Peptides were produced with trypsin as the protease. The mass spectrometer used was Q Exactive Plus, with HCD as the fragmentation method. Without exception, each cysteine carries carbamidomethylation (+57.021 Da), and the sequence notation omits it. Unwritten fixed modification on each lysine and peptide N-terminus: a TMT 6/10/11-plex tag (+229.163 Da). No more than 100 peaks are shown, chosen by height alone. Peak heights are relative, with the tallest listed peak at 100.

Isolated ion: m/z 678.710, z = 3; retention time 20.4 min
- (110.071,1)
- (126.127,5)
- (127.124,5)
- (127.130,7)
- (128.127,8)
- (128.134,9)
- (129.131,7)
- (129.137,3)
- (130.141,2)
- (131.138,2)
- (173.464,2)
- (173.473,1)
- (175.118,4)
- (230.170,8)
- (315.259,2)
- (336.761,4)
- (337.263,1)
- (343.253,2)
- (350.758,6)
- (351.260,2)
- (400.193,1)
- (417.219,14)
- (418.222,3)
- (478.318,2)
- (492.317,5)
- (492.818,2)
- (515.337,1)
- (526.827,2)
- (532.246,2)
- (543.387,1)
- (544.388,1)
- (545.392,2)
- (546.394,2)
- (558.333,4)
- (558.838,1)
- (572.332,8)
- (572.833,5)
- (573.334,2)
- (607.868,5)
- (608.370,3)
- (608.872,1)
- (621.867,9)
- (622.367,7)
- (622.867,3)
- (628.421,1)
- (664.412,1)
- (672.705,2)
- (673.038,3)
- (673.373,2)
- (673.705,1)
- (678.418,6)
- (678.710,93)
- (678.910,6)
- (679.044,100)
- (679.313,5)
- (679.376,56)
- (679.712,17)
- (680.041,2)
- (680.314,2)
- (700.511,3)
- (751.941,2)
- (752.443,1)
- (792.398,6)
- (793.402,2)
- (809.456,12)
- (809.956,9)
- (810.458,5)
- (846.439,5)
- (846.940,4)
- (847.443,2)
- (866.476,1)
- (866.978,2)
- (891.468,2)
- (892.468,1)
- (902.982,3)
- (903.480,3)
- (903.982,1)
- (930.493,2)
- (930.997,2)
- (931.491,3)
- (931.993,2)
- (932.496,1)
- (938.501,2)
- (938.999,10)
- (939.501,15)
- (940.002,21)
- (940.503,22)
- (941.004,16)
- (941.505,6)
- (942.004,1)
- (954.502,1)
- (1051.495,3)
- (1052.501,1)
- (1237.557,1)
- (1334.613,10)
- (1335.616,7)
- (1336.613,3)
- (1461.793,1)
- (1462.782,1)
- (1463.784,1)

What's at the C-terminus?
R = arginine.

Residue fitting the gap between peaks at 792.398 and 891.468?
Gap 99.070: valine (V), residue mass 99.068.

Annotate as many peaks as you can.
175.118: y(1)
417.219: y(3)
532.246: y(4)
792.398: y(6)
891.468: y(7)
1051.495: y(8)
1237.557: y(10)
1334.613: y(11)
846.439: y(12)^2+
343.253: b(1)
700.511: b(2)
350.758: b(2)^2+
492.317: b(5)^2+
572.332: b(6)^2+
621.867: b(7)^2+
751.941: b(9)^2+
809.456: b(10)^2+
866.476: b(11)^2+
400.193: y(3)-NH3
315.259: a(1)
672.705: parent-H2O^3+
673.038: parent-NH3^3+
678.710: parent^3+
230.170: whole tag
126.127: reporter
127.124: reporter
127.130: reporter
128.127: reporter
128.134: reporter
129.131: reporter
129.137: reporter
130.141: reporter
131.138: reporter
351.260: b(2)^2+ isotope
418.222: y(3) isotope
492.818: b(5)^2+ isotope
572.833: b(6)^2+ isotope
573.334: b(6)^2+ 2nd isotope
622.367: b(7)^2+ isotope
622.867: b(7)^2+ 2nd isotope
673.373: parent-NH3^3+ isotope
673.705: parent-NH3^3+ 2nd isotope
679.044: parent^3+ isotope
679.376: parent^3+ 2nd isotope
679.712: parent^3+ 3rd isotope
752.443: b(9)^2+ isotope
793.402: y(6) isotope
809.956: b(10)^2+ isotope
810.458: b(10)^2+ 2nd isotope
846.940: y(12)^2+ isotope
847.443: y(12)^2+ 2nd isotope
866.978: b(11)^2+ isotope
892.468: y(7) isotope
1052.501: y(8) isotope
1335.616: y(11) isotope
1336.613: y(11) 2nd isotope

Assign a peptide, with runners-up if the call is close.
LKPGECVIFDNQR
Match confidence: near certain, 99%
Lower-ranked matches: none close

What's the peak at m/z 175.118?
That's y(1) at m/z 175.118, in other words the last residue (R), charge 1+.